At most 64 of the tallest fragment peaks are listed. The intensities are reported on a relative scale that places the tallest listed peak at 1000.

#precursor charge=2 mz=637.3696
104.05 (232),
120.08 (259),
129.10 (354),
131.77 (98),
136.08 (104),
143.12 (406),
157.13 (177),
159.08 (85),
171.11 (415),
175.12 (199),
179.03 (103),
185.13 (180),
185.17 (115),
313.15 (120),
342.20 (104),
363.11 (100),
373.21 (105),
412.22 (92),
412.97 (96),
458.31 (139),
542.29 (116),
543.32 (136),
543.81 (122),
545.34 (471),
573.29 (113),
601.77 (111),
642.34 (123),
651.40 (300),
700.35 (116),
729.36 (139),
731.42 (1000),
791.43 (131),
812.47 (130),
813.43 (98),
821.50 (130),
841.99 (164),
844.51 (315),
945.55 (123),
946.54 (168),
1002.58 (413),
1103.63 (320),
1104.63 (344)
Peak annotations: y1 175.12; y4 458.31; y5 545.34; y6 731.42; y7 844.51; y8 945.55; y9 1002.58; y10 1103.63; b2 171.11; b6 543.32; y10-17^2 543.81; b5-18 412.22; a2 143.12; TG internal 159.08; TGTL internal 373.21; y10+i 1104.63
What it could be:
1) VATGTLWSGILR (prob. 99%)
Modified residues: none; Calculated mass: 1272.7190 Da; Intensity explained: 55%; Observed mass: 1272.725 Da; Specificity: one end was not made by the enzyme

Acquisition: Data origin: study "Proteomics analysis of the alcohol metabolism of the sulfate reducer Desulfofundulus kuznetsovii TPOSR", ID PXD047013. In terms of species, the sample is from Desulfofundulus sp. TPOSR. The study asks which enzymes a newly isolated thermophilic sulfate reducer uses to oxidise methanol, since its methyl transferase operon is incomplete. Cells were grown with sulfate and methanol, ethanol or lactate as electron donor, in medium with or without cobalt and vitamin B12, and whole-cell proteomes were compared by label-free quantification. Sample details: strain: TPOSR (DSM 110707); genome: GCF_011393055.1; material: cells; treatment: lactate (20 mM) as electron donor; time: mid-exponential phase. Digestion: trypsin. The mass spectrometer used was Orbitrap Exploris 480, with HCD as the fragmentation method.